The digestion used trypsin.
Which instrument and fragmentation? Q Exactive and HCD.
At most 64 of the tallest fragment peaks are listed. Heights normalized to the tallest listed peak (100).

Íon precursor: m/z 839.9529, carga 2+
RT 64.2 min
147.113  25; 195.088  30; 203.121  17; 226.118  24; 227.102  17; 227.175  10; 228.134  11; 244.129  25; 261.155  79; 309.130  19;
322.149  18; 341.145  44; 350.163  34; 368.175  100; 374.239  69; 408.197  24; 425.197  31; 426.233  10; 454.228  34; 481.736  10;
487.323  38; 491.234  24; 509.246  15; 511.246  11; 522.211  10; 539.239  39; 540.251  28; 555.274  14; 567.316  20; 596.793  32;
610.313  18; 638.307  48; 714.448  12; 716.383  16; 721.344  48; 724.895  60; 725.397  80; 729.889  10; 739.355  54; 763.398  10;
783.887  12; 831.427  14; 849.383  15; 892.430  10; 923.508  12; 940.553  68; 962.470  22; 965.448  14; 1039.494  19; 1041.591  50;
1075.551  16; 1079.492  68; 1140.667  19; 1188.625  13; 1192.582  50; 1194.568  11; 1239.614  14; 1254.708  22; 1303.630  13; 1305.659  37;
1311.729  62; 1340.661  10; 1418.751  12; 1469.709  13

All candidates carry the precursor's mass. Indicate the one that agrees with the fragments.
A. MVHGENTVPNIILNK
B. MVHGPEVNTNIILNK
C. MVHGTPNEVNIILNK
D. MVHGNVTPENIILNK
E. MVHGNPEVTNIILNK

The answer is D, MVHGNVTPENIILNK.

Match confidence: 0.99
Peaks accounted for:
| m/z | ion |
|---|---|
| 147.113 | y1+ |
| 261.155 | y2+ |
| 374.239 | y3+ |
| 487.323 | y4+ |
| 714.448 | y6+ |
| 940.553 | y8+ |
| 1041.591 | y9+ |
| 1140.667 | y10+ |
| 1254.708 | y11+ |
| 1311.729 | y12+ |
| 724.895 | y13++ |
| 368.175 | b3+ |
| 425.197 | b4+ |
| 539.239 | b5+ |
| 638.307 | b6+ |
| 739.355 | b7+ |
| 965.448 | b9+ |
| 1079.492 | b10+ |
| 540.251 | b10++ |
| 1192.582 | b11+ |
| 596.793 | b11++ |
| 1305.659 | b12+ |
| 1418.751 | b13+ |
| 244.129 | y2-NH3+ |
| 716.383 | y13-NH3++ |
| 350.163 | b3-H2O+ |
| 522.211 | b5-NH3+ |
| 721.344 | b7-H2O+ |
| 203.121 | a2+ |
| 511.246 | a5+ |
| 610.313 | a6+ |
| 195.088 | int HG |
| 227.102 | int PE |
| 227.175 | int II |
| 228.134 | int NI |
| 309.130 | int HGN |
| 341.145 | int PEN |
| 408.197 | int VHGN |
| 454.228 | int PENI |
| 567.316 | int PENII |
| 725.397 | y13++ isotope |